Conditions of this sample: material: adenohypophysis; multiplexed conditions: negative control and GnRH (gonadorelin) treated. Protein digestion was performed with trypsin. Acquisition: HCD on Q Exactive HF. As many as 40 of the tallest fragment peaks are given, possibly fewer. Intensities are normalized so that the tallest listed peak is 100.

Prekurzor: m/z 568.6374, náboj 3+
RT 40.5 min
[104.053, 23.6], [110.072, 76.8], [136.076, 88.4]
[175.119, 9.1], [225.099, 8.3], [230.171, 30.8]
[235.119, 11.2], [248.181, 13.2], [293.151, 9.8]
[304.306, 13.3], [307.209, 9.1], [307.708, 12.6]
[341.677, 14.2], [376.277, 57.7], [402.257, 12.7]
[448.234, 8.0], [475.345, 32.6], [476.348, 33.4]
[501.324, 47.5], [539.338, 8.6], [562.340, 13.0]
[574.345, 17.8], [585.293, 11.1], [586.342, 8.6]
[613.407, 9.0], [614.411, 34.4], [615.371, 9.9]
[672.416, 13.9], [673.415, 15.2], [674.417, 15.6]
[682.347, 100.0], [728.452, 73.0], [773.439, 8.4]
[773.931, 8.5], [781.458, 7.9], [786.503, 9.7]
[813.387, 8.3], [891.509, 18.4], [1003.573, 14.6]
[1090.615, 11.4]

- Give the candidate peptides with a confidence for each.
  [+229.1629]-ATVLNYMPHC[+57.0215]IR - 99%

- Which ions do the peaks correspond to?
  M immonium (104.053), H immonium (110.072), Y immonium (136.076), y1 (175.119), cleaved tag (230.171), int(PH) (235.119), y4^2 (293.151), y5^2 (341.677), b2 (402.257), y3 (448.234), b3 (501.324), y4 (585.293), b4 (614.411), y5 (682.347), b5 (728.452), y6 (813.387), b6 (891.509)

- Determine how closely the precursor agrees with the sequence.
  m/z (calc) = 568.6356; error = +3.1 ppm.

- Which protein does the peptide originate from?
  Alpha-1-macroglobulin (A1m, Q63041), residues 826 to 837; it is shared, with other genes numbering 1.